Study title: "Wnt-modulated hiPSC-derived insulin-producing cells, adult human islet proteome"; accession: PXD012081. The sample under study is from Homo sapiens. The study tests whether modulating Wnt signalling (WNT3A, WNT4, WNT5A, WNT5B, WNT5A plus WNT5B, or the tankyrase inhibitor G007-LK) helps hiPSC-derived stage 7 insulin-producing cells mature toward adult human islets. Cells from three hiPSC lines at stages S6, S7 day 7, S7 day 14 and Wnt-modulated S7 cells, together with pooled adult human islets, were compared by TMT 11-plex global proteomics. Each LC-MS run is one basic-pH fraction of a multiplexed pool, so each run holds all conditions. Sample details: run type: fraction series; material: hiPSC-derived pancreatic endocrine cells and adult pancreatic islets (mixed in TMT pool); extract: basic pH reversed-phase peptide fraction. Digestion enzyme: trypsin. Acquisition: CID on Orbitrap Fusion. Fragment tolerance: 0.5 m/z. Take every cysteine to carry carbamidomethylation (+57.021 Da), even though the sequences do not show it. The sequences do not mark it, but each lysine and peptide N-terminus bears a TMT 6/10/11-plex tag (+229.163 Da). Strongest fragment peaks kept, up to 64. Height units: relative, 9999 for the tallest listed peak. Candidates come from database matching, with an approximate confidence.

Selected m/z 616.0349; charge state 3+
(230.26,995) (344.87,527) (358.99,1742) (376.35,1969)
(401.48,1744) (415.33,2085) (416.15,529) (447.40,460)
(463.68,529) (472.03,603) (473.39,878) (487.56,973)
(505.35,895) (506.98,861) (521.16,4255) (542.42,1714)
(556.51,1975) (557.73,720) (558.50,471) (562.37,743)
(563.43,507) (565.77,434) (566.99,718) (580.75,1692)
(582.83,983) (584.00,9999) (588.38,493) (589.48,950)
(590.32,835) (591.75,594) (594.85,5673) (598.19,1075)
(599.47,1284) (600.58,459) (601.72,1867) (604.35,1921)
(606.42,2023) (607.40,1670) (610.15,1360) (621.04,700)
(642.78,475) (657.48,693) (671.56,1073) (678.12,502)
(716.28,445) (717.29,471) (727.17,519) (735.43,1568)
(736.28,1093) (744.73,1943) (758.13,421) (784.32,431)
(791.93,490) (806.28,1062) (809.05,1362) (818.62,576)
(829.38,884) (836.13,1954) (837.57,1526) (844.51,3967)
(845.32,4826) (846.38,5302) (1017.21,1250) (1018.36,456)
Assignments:
* 376.35 = y1 +K
* 505.35 = y2 +E
* 606.42 = y3 +T
* 735.43 = y4 +E
* 806.28 = y5 +A
* 565.77 = y8^2 +LPN
* 744.73 = y9^2 +K
* 829.38 = b3 +EKL
* 415.33 = b3^2
* 521.16 = b5^2 +PN
* 556.51 = b6^2 +A
* 621.04 = b7^2 +E
* 671.56 = b8^2 +T
* 588.38 = y3-H2O
* 358.99 = b2^2 or b1
* 610.15 = parent-H2O^3
First choice: EKLPNAETEK (confident)
Modifications: only the fixed ones; Calculated mass: 1845.0816 Da; Precursor mass error: +0.7 ppm; Matched intensity: 26%; Bonds covered: 8 of 9; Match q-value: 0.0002; Protein: Transmembrane protein 186 (TMEM186, Q96B77); Taxon: Homo sapiens; Order taken from the database: P4-N5